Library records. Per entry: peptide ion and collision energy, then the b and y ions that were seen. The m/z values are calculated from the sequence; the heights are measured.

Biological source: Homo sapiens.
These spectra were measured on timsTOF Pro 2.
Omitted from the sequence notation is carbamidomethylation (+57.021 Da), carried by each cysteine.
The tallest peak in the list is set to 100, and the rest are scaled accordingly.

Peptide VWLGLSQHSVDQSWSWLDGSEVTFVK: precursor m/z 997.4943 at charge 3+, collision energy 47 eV
(286.155 77) b2
(393.250 56) y3
(399.239 11) b3
(456.261 46) b4
(491.248 41) y9++
(494.297 27) y4
(547.790 71) y10++
(569.345 38) b5
(593.366 46) y5
(640.830 62) y11++
(675.844 62) b12++
(719.360 49) b13++
(722.408 33) y6
(809.440 20) y7
(812.399 31) b14++
(855.915 41) b15++
(866.462 71) y8
(921.494 31) b8
(981.489 100) y9
(1008.526 56) b9
(1063.010 49) b18++
(1094.573 42) y10
(1107.595 6) b10
(1135.037 55) b20++
(1199.559 34) b21++
(1211.569 6) y21++
(1222.621 15) b11
(1280.652 14) y11
(1299.617 5) b23++
(1350.680 42) b12
(1353.164 48) y24++
(1367.684 37) y12
(1437.712 24) b13
(1553.763 37) y13
(1640.796 23) y14

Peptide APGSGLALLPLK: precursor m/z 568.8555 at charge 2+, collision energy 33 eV
(313.151 35) b4
(357.250 100) y3
(470.334 50) y4
(483.256 29) b6
(554.293 4) b7
(583.418 37) y5
(654.455 93) y6
(667.377 40) b8
(767.539 35) y7
(780.461 22) b9
(824.560 64) y8
(877.514 33) b10
(911.592 34) y9
(968.614 72) y10
(1065.667 24) y11

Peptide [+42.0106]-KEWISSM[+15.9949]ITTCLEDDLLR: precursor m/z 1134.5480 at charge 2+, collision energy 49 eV
(873.468 33) y7
(1033.498 50) y8
(1033.502 77) b8
(1134.546 83) y9
(1134.550 100) b9
(1395.628 6) b11
(1495.713 47) y12